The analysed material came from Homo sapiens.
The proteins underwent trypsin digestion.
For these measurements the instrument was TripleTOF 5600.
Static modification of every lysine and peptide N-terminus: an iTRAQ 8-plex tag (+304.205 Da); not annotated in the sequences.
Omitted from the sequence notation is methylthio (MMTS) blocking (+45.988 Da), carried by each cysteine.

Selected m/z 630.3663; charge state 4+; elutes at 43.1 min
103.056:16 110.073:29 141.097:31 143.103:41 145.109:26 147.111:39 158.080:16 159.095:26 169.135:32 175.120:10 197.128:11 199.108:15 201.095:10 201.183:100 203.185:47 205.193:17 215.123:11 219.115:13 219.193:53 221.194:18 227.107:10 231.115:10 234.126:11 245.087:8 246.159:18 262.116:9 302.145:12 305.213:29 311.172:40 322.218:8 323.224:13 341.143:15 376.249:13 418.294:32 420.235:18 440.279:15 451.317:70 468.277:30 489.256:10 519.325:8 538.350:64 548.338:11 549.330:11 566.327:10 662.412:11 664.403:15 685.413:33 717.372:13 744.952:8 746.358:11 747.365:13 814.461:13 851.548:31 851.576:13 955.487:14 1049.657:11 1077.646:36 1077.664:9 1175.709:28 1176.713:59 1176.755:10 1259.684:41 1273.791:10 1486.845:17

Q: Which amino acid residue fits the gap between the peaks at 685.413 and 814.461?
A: Here the gap is 129.048, a match for glutamate (E) with its residue mass of 129.043.

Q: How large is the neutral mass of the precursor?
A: Evaluating 4 × (m/z − 1.00728) gives 2517.436 Da.

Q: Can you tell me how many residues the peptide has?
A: The peptide is 14 residues long.

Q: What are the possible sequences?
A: KNPEVPVNFAEFSK, 0.99

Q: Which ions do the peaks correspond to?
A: 305.213 (cleaved tag), 311.172 (PVN internal), 341.143 (NPE internal), 451.317 (y1), 538.350 (y2), 685.413 (y3), 814.461 (y4), 851.548 (b2), 1049.657 (a4), 1077.646 (b4), 1176.713 (b5), 1273.791 (b6)

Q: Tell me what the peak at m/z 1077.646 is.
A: That's b4 at m/z 1077.646, in other words the first 4 residues (KNPE), charge 1+.